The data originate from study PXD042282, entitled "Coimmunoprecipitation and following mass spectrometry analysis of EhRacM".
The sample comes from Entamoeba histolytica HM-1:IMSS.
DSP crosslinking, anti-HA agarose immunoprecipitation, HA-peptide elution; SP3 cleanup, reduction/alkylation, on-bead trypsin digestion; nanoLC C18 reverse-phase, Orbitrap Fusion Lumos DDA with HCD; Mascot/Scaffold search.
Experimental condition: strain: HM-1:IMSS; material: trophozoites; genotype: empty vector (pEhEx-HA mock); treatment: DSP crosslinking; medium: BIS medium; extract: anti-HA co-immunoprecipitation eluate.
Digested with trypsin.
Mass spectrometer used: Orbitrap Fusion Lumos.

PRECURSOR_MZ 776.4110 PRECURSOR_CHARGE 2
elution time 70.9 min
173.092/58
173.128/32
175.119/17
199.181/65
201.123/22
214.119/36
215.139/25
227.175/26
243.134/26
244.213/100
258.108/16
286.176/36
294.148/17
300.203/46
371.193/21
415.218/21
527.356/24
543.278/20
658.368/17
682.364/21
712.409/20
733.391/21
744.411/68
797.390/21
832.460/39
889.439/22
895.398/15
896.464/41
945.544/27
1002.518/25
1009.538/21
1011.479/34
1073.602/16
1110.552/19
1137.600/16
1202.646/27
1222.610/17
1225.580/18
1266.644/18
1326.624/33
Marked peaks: 294.148 [y2 +M[Oxidation]K], 682.364 [y5 +KLM[Oxidation]], 797.390 [y6 +D], 896.464 [y7 +V], 1009.538 [y8 +I], 1137.600 [y9 +Q], 1266.644 [y10 +E], 173.092 [b2 +TA], 286.176 [b3 +I], 415.218 [b4 +E], 543.278 [b5 +Q], 733.391 [y6-CH4SO], 832.460 [y7-CH4SO], 945.544 [y8-CH4SO], 1073.602 [y9-CH4SO], 1202.646 [y10-CH4SO], 744.411 [precursor-CH4SO 2+], 371.193 [internal IEQ]
Sequence: TAIEQIVDKLM[Oxidation]M[Oxidation]K
Confidence in the match: 99%
Precursor mass error: +1.7 ppm | Backbone bonds with an ion: 8 of 12 | Precursor neutral mass: 1550.807 Da | Residues whose order the peaks leave open: T1-A2, K9-M11, M12-K13